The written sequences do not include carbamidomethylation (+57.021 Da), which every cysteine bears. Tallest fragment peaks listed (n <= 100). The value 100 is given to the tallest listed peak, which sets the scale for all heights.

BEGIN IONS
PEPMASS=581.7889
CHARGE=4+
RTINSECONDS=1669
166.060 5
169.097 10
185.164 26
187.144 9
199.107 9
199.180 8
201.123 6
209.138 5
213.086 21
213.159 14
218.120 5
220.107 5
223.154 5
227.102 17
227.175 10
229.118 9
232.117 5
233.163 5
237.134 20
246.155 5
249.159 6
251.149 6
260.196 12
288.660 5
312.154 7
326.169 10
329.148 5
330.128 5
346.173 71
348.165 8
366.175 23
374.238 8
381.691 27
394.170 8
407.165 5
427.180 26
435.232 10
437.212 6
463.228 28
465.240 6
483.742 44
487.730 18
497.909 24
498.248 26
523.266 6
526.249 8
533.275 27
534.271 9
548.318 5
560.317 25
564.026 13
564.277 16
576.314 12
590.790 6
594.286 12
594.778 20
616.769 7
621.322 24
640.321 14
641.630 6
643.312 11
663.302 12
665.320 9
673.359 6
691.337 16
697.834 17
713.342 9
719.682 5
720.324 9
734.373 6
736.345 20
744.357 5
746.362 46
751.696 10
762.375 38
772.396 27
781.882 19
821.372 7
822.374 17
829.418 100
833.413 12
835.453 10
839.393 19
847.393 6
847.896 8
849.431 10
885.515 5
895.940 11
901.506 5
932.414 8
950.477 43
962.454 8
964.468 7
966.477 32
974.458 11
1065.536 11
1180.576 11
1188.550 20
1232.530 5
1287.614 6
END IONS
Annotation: 169.097 is b2, 199.107 is PE-CO internal, 201.123 is EV-CO internal, 209.138 is VH-CO internal, 213.086 is PD internal, 223.154 is HL-CO internal, 227.102 is PE internal, 229.118 is EV internal, 237.134 is VH internal, 251.149 is HL internal, 260.196 is y2, 312.154 is PDV internal, 326.169 is PEV internal, 330.128 is DVD internal, 348.165 is EVH-H2O internal, 366.175 is EVH internal, 374.238 is y3, 381.691 is b7++, 407.165 is HGPD internal, 427.180 is PDVD internal, 437.212 is HLDA internal, 463.228 is PEVH internal, 483.742 is y8++, 497.909 is y13+++, 498.248 is y13+++ iso1, 526.249 is PDVDV internal, 533.275 is y9++, 560.317 is y4, 564.026 is y20++++, 564.277 is y20++++ iso1, 576.314 is PEVHL internal, 590.790 is y10++, 640.321 is y11++, 643.312 is y17+++, 691.337 is PEVHLD internal, 697.834 is y12++, 746.362 is y13++, 751.696 is y20+++, 762.375 is b7, 772.396 is y6, 781.882 is y14++, 829.418 is y7, 833.413 is b8, 839.393 is y15++, 895.940 is y16++, 964.468 is y17++, 966.477 is y8, 1065.536 is y9, 1180.576 is y10
First choice: APEVHLDAPDVDVHGPDWNLK
Confidence: 99%
Other candidates: none found
Mods: none; Elemental formula: C104H154N28O33; Monoisotopic mass: 2323.1233 Da; Intensity explained: 61%; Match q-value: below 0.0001; From protein: AHNAK nucleoprotein (AHNAK, A0A8C0MJ24); Protein positions: 3575-3595; Precursor neutral mass: 2323.126 Da; Order taken from the database: E3-V4, P16-D17, L20-K21

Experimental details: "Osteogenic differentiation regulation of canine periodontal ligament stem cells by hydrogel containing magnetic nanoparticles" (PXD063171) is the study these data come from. Sample: Canis lupus lupus. Sample details: material: periodontal ligament stem cells. Cleaved with trypsin. Acquisition instrument: Q Exactive.